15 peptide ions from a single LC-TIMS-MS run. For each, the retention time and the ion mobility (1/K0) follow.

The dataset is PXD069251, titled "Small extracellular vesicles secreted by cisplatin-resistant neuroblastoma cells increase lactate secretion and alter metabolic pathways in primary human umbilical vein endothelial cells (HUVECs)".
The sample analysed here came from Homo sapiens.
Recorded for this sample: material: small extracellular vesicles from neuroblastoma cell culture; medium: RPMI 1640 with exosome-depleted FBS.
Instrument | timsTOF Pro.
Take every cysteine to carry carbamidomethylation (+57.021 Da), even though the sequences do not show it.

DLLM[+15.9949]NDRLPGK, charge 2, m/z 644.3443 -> 1/K0 0.936, RT 22.7 min
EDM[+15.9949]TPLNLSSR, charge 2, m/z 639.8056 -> 1/K0 0.909, RT 22.2 min
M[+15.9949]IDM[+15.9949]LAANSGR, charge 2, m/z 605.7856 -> 1/K0 0.886, RT 14.4 min
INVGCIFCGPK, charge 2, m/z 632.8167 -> 1/K0 0.932, RT 35.2 min
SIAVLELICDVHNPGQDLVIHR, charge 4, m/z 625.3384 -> 1/K0 0.896, RT 48.3 min
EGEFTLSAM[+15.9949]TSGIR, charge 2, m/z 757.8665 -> 1/K0 1.006, RT 29.8 min
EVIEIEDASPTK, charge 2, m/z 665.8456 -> 1/K0 0.941, RT 25.0 min
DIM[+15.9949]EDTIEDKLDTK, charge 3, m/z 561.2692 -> 1/K0 0.823, RT 25.2 min
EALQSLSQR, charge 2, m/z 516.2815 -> 1/K0 0.846, RT 15.9 min
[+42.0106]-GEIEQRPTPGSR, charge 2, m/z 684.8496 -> 1/K0 0.956, RT 14.5 min
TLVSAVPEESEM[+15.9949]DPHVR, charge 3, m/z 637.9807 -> 1/K0 0.864, RT 22.7 min
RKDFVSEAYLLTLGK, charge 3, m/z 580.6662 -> 1/K0 0.857, RT 35.7 min
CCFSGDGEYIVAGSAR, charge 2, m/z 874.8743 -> 1/K0 1.058, RT 27.6 min
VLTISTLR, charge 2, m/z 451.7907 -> 1/K0 0.812, RT 27.4 min
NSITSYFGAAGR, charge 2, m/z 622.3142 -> 1/K0 0.898, RT 30.7 min